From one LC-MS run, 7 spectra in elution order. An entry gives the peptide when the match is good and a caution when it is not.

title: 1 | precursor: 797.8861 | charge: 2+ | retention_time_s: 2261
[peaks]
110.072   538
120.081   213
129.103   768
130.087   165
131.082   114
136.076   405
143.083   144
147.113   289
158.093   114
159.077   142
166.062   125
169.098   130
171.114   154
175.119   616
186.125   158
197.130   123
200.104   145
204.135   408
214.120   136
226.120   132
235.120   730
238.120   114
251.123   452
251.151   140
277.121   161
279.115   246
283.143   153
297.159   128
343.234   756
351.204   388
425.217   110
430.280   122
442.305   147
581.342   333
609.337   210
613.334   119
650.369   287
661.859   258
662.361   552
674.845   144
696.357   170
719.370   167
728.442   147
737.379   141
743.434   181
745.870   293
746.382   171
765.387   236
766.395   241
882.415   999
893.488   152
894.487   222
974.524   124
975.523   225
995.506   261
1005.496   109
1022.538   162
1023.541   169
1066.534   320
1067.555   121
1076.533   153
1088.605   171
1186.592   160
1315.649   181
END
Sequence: MFEYEKDGAAIYR at M+2 (confidence 90%)
Modifications: none
Monoisotopic mass: 1591.7341 Da
Organism: Streptomyces peucetius
Neutral mass: 1593.758 Da (M+2 peak)
Peak assignments: 175.119 -> y1+ +R, 650.369 -> y6+, 765.387 -> y7+ +D, 893.488 -> y8+ +K, 1022.538 -> y9+ +E, 279.115 -> b2+ +MF, 158.093 -> y1-NH3+, 1005.496 -> y9-NH3+, 251.123 -> a2+, 120.081 -> imm. F, 136.076 -> imm. Y, 766.395 -> y7+ 13C, 894.487 -> y8+ 13C, 1023.541 -> y9+ 13C

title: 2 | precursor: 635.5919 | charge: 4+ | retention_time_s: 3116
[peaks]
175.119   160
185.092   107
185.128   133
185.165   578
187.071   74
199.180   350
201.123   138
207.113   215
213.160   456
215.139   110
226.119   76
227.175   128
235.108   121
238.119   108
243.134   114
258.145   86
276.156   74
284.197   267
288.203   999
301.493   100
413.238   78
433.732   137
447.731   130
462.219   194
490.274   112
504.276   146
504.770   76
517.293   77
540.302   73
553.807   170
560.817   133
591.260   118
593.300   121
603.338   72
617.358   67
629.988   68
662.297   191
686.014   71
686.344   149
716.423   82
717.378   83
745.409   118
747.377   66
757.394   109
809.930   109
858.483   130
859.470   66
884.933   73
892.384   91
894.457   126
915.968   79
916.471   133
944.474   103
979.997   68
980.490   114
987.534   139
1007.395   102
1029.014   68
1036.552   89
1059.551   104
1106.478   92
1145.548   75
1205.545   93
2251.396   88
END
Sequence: ILFGELRPGHIVVVDTEAEGEEK at M+2 (confidence 90%)
Modifications: none
Monoisotopic mass: 2536.3173 Da
Neutral mass: 2538.338 Da (M+2 peak)
Peak assignments: 276.156 -> y2+ +EK, 462.219 -> y4+ +GE, 591.260 -> y5+ +E, 662.297 -> y6+ +A, 892.384 -> y8+ +TE, 1106.478 -> y10+ +VD, 1205.545 -> y11+ +V, 227.175 -> b2+ +IL, 560.817 -> b10++, 617.358 -> b11++ +I, 716.423 -> b13++ +VV, 258.145 -> y2-H2O+, 199.180 -> a2+

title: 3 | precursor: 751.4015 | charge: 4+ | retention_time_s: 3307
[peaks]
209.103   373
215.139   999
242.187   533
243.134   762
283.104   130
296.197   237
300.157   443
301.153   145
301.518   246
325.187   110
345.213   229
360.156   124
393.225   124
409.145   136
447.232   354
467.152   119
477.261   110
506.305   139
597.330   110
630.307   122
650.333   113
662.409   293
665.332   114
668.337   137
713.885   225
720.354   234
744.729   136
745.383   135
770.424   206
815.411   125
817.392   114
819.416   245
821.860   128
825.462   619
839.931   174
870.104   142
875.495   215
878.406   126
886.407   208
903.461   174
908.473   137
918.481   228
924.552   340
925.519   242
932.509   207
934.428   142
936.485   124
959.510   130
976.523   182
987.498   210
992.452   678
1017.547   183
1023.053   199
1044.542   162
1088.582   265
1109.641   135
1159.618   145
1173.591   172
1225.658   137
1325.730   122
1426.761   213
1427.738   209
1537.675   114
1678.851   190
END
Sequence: IELGEISTALSAHPDVAHAAVVVNETAGTK at M+2 (confidence 90%)
Modifications: none
Monoisotopic mass: 2999.5564 Da
Neutral mass: 3001.577 Da (M+2 peak)
Peak assignments: 477.261 -> y5+, 720.354 -> y7+ +NE, 819.416 -> y8+ +V, 918.481 -> y9+ +V, 1017.547 -> y10+ +V, 1088.582 -> y11+ +A, 1159.618 -> y12+ +A, 1678.851 -> y17+, 839.931 -> y17++, 908.473 -> y18++ +H, 987.498 -> y20++ +SA, 1173.591 -> y24++, 243.134 -> b2+ +IE, 1427.738 -> b29++, 215.139 -> a2+

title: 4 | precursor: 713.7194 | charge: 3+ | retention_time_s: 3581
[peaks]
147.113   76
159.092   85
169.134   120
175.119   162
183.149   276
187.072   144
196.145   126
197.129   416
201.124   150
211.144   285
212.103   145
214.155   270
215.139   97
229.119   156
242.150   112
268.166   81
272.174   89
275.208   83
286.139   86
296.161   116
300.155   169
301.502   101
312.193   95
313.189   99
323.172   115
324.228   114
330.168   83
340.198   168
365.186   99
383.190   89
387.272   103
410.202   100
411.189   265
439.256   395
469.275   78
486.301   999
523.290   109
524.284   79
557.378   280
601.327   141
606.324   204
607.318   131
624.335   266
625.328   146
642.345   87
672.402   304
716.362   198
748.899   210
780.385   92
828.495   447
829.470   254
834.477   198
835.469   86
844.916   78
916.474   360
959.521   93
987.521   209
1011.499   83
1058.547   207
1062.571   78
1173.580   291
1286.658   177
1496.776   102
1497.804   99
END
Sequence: QLADLTPLLDAASIDDPNKK at M+1 (confidence 99%)
Modifications: none
Monoisotopic mass: 2137.1267 Da
Neutral mass: 2138.136 Da (M+1 peak)
Peak assignments: 147.113 -> y1+ +K, 275.208 -> y2+ +K, 486.301 -> y4+ +PN, 601.327 -> y5+ +D, 716.362 -> y6+ +D, 916.474 -> y8+ +SI, 987.521 -> y9+ +A, 1058.547 -> y10+ +A, 1173.580 -> y11+ +D, 1286.658 -> y12+ +L, 1496.776 -> y14+ +PL, 748.899 -> y14++, 242.150 -> b2+ +QL, 313.189 -> b3+ +A, 642.345 -> b6+ +DLT, 469.275 -> y4-NH3+, 296.161 -> b3-NH3+, 410.202 -> b4-H2O+, 411.189 -> b4-NH3+, 523.290 -> b5-H2O+, 624.335 -> b6-H2O+, 625.328 -> b6-NH3+, 834.477 -> b8-H2O+, 835.469 -> b8-NH3+, 1062.571 -> b10-H2O+, 214.155 -> a2+, 183.149 -> int(PL-CO), 187.072 -> int(AD), 197.129 -> int(LT-H2O), 201.124 -> int(SI), 211.144 -> int(PL), 212.103 -> int(PN), 215.139 -> int(LT), 229.119 -> int(DL), 300.155 -> int(LAD), 312.193 -> int(LTP), 324.228 -> int(PLL), 330.168 -> int(DLT), 340.198 -> int(PNK), 439.256 -> int(PLLD)

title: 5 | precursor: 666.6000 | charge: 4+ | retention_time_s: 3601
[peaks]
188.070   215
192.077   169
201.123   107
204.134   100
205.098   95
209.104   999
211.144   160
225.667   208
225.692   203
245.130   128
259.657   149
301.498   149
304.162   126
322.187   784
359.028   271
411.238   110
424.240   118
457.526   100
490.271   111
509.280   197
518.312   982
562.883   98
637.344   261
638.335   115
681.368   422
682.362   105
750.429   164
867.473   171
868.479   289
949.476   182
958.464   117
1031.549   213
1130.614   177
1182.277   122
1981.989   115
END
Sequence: AHIPAFLADETPRNYVSVYPFVR at M+1 (confidence 50%) / AHIPAFLADETPRN(+0.98)YVSVYPFVR (confidence 40%)
Deamidation and a 13C precursor both add about 1 Da.
Neutral mass: 2662.371 Da (M+1 peak)
Peak assignments (best match): 518.312 -> y4+, 259.657 -> y4++, 681.368 -> y5+ +Y, 867.473 -> y7+ +SV, 638.335 -> y16+++, 209.104 -> b2+ +AH, 322.187 -> b3+ +I, 490.271 -> b5+ +PA, 637.344 -> b6+ +F, 750.429 -> b7+ +L, 411.238 -> b8++ +A, 1981.989 -> b18+, 211.144 -> int(IP), 245.130 -> int(PF), 868.479 -> y7+ 13C

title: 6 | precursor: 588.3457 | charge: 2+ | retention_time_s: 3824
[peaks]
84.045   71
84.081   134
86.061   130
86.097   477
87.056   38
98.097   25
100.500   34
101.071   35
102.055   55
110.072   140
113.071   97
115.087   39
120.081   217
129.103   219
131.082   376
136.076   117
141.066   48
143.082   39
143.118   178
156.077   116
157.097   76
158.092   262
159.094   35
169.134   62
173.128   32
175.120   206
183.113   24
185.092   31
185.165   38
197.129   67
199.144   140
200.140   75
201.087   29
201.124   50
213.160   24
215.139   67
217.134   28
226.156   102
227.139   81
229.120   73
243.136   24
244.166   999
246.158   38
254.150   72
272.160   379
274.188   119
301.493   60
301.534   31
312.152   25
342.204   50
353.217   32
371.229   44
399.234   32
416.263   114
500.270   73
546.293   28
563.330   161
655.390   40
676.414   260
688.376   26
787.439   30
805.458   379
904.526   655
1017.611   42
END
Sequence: (+57.02)-TLVELFGLAR (confidence 75%)
Neutral mass: 1174.677 Da
Peak assignments: 175.120 -> y1+ +R, 246.158 -> y2+ +A, 416.263 -> y4+ +GL, 563.330 -> y5+ +F, 676.414 -> y6+ +L, 805.458 -> y7+ +E, 904.526 -> y8+ +V, 1017.611 -> y9+ +L, 272.160 -> b2+ +(+57.02)-TL, 371.229 -> b3+ +V, 500.270 -> b4+ +E, 158.092 -> y1-NH3+, 399.234 -> y4-NH3+, 254.150 -> b2-H2O+, 353.217 -> b3-H2O+, 131.082 -> a1+, 244.166 -> a2+, 185.165 -> int(LV-CO), 201.124 -> int(VE-CO), 213.160 -> int(LV), 215.139 -> int(EL-CO), 229.120 -> int(VE), 243.136 -> int(EL), 342.204 -> int(LVE), 84.045 -> imm. E-H2O, 86.097 -> imm. L/I, 102.055 -> imm. E, 120.081 -> imm. F, 159.094 -> y1-NH3+ 13C

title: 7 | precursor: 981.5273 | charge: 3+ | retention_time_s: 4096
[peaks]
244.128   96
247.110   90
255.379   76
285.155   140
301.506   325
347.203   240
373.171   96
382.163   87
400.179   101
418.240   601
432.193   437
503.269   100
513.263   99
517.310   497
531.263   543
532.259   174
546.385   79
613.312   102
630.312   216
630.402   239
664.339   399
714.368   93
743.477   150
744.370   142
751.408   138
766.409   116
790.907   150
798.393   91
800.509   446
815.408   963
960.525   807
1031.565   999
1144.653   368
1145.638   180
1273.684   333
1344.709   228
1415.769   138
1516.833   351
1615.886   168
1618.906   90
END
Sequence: (+57.02)-AGVM(+15.99)VVNAPTSNIVTAAELAC(+57.02)GLLVATAR (confidence 35%)
Neutral mass: 2941.560 Da
Peak assignments: 347.203 -> y3+ +TAR, 418.240 -> y4+ +A, 517.310 -> y5+ +V, 630.402 -> y6+ +L, 743.477 -> y7+ +L, 800.509 -> y8+ +G, 960.525 -> y9+ +C(+57.02), 1031.565 -> y10+ +A, 1144.653 -> y11+ +L, 1273.684 -> y12+ +E, 1344.709 -> y13+ +A, 1415.769 -> y14+ +A, 1516.833 -> y15+ +T, 1615.886 -> y16+ +V, 285.155 -> b3+ +(+57.02)-AGV, 432.193 -> b4+ +M(+15.99), 531.263 -> b5+ +V, 744.370 -> b7+ +VN, 815.408 -> b8+ +A, 751.408 -> b8-CH4SO+, 798.393 -> b8-NH3+, 503.269 -> a5+, 244.128 -> int(TAA), 247.110 -> int(VM(+15.99)), 373.171 -> int(TAAE), 513.263 -> int(PTSNI)

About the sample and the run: Species: Streptomyces peucetius subsp. caesius. The sample was digested using trypsin. Instrument: Q Exactive HF, HCD.